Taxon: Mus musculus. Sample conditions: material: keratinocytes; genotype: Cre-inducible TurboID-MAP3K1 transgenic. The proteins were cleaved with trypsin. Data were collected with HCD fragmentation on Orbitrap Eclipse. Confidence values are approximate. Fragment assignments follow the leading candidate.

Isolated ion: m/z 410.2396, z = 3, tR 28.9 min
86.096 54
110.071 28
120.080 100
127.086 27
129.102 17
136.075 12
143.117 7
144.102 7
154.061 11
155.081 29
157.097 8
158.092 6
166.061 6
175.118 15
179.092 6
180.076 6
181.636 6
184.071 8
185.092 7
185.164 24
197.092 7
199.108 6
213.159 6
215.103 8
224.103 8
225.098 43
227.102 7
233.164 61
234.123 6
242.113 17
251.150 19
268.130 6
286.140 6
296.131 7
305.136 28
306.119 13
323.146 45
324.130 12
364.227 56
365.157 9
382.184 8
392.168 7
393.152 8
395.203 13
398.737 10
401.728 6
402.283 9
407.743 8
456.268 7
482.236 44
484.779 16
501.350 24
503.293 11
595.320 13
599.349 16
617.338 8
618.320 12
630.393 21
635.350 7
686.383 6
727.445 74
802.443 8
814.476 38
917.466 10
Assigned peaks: 402.283: y3 +VRK | 501.350: y4 +V | 630.393: y5 +E | 727.445: y6 +P | 364.227: y6^2 | 814.476: y7 +S | 407.743: y7^2 | 456.268: y8^2 +P | 484.779: y9^2 +G | 129.102: y1-H2O | 398.737: y7-H2O^2 | 233.164: a2 | 127.086: internal-GP-CO | 155.081: internal-GP | 157.097: internal-PS-CO | 185.092: internal-PS | 199.108: internal-PE-CO | 224.103: internal-GPS-H2O | 227.102: internal-PE | 242.113: internal-GPS | 86.096: imm L/I | 120.080: imm F
Match: FIGPSPEVVRK
Confidence: very high
Modifications: none; Monoisotopic mass: 1227.6976 Da; Mass error: -0.5 ppm; Backbone bonds with an ion: 7 of 10; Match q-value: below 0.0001